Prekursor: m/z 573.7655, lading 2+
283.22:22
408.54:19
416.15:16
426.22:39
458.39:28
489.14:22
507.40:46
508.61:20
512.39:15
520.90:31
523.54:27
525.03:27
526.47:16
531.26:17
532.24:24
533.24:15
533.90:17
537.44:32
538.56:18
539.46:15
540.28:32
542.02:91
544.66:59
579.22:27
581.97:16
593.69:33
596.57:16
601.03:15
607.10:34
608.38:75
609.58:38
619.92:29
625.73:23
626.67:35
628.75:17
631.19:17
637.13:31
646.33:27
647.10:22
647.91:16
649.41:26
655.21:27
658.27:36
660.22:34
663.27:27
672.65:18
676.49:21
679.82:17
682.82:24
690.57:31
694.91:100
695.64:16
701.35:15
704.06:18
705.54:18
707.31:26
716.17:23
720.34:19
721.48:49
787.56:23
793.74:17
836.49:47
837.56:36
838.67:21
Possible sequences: {"M[Oxidation]YDLTGFQR": "90%"}
Modifications: oxidation on M1
Molecular formula: C50H75N13O16S
Calculated mass: 1145.5175 Da
Precursor mass error: -1.0 ppm
Matched intensity: 15%
Peak identities:
283.22:22 "a2+"
408.54:19 "n/a"
416.15:16 "n/a"
426.22:39 "b3+"
458.39:28 "n/a"
489.14:22 "n/a"
507.40:46 "y4+"
508.61:20 "n/a"
512.39:15 "n/a"
520.90:31 "n/a"
523.54:27 "n/a"
525.03:27 "n/a"
526.47:16 "n/a"
531.26:17 "n/a"
532.24:24 "n/a"
533.24:15 "n/a"
533.90:17 "n/a"
537.44:32 "n/a"
538.56:18 "n/a"
539.46:15 "n/a"
540.28:32 "n/a"
542.02:91 "n/a"
544.66:59 "n/a"
579.22:27 "n/a"
581.97:16 "n/a"
593.69:33 "n/a"
596.57:16 "n/a"
601.03:15 "n/a"
607.10:34 "n/a"
608.38:75 "y5+"
609.58:38 "n/a"
619.92:29 "n/a"
625.73:23 "n/a"
626.67:35 "n/a"
628.75:17 "n/a"
631.19:17 "n/a"
637.13:31 "n/a"
646.33:27 "n/a"
647.10:22 "n/a"
647.91:16 "n/a"
649.41:26 "n/a"
655.21:27 "n/a"
658.27:36 "n/a"
660.22:34 "n/a"
663.27:27 "n/a"
672.65:18 "n/a"
676.49:21 "n/a"
679.82:17 "n/a"
682.82:24 "n/a"
690.57:31 "n/a"
694.91:100 "n/a"
695.64:16 "n/a"
701.35:15 "n/a"
704.06:18 "n/a"
705.54:18 "n/a"
707.31:26 "n/a"
716.17:23 "n/a"
720.34:19 "n/a"
721.48:49 "y6+"
787.56:23 "n/a"
793.74:17 "n/a"
836.49:47 "y7+"
837.56:36 "n/a"
838.67:21 "n/a"

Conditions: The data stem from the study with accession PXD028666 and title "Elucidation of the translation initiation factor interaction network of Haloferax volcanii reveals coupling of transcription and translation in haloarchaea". Taxon: Haloferax volcanii. Experimental condition: material: cytoplasmic extract, nickel affinity eluate; extract: His6-tag co-affinity isolation, tryptic digest. Enzyme: trypsin. Instrument: LTQ Orbitrap Velos; fragmentation: CID. Fragment masses are of low resolution, good to about 0.5 m/z.